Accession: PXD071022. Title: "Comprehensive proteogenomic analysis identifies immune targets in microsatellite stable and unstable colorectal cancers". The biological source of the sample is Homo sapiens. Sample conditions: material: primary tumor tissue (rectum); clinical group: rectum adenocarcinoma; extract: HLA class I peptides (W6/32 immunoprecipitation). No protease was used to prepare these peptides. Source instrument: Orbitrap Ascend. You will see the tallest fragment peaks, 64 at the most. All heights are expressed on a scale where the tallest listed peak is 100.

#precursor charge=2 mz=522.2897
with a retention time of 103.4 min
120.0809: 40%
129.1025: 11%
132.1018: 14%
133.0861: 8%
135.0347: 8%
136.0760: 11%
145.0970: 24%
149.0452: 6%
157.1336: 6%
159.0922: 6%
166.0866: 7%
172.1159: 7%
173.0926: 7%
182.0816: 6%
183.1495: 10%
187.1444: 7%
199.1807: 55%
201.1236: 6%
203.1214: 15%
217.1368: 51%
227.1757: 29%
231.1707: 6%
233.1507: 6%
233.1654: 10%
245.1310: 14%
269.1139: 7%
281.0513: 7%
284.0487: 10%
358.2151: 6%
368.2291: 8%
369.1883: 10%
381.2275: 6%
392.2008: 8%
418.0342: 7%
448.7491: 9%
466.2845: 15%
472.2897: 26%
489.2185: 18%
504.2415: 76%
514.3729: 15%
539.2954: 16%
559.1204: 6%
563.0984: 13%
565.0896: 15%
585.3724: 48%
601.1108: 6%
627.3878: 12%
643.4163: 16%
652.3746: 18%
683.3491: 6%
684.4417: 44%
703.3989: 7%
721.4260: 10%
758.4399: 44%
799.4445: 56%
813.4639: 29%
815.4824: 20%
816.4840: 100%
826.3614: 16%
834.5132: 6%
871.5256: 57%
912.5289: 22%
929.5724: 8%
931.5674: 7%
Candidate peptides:
#1 MLFLGLHNV, firm
PTMs: none; Calculated monoisotopic mass: 1042.5634 Da; Explained intensity: 20%; Cleavages seen: 5 of 8; Protein match: Aspartate--tRNA ligase, cytoplasmic (DARS1, P14868); Neutral mass: 1042.565 Da; Residues the ladder does not order: G5-L6, H7-V9
Peak assignments:
120.0809: 40% immonium F
129.1025: 11% unassigned
132.1018: 14% unassigned
133.0861: 8% unassigned
135.0347: 8% unassigned
136.0760: 11% unassigned
145.0970: 24% unassigned
149.0452: 6% unassigned
157.1336: 6% unassigned
159.0922: 6% unassigned
166.0866: 7% unassigned
172.1159: 7% unassigned
173.0926: 7% unassigned
182.0816: 6% unassigned
183.1495: 10% unassigned
187.1444: 7% unassigned
199.1807: 55% unassigned
201.1236: 6% unassigned
203.1214: 15% unassigned
217.1368: 51% a2
227.1757: 29% unassigned
231.1707: 6% unassigned
233.1507: 6% unassigned
233.1654: 10% unassigned
245.1310: 14% b2
269.1139: 7% unassigned
281.0513: 7% unassigned
284.0487: 10% unassigned
358.2151: 6% unassigned
368.2291: 8% unassigned
369.1883: 10% y3
381.2275: 6% unassigned
392.2008: 8% b3
418.0342: 7% unassigned
448.7491: 9% unassigned
466.2845: 15% unassigned
472.2897: 26% unassigned
489.2185: 18% unassigned
504.2415: 76% unassigned
514.3729: 15% unassigned
539.2954: 16% y5
559.1204: 6% unassigned
563.0984: 13% unassigned
565.0896: 15% unassigned
585.3724: 48% unassigned
601.1108: 6% unassigned
627.3878: 12% unassigned
643.4163: 16% unassigned
652.3746: 18% y6
683.3491: 6% unassigned
684.4417: 44% unassigned
703.3989: 7% unassigned
721.4260: 10% unassigned
758.4399: 44% unassigned
799.4445: 56% y7
813.4639: 29% unassigned
815.4824: 20% unassigned
816.4840: 100% unassigned
826.3614: 16% unassigned
834.5132: 6% unassigned
871.5256: 57% unassigned
912.5289: 22% y8
929.5724: 8% unassigned
931.5674: 7% unassigned
Further peaks fit a co-eluting peptide: LLMVLSPRL, charge 2, m/z 521.33; its peaks: y1 (132.10), b2 (227.18), b3 (358.22), y4 (472.29), y5 (585.37), y6 (684.44), y7 (815.48)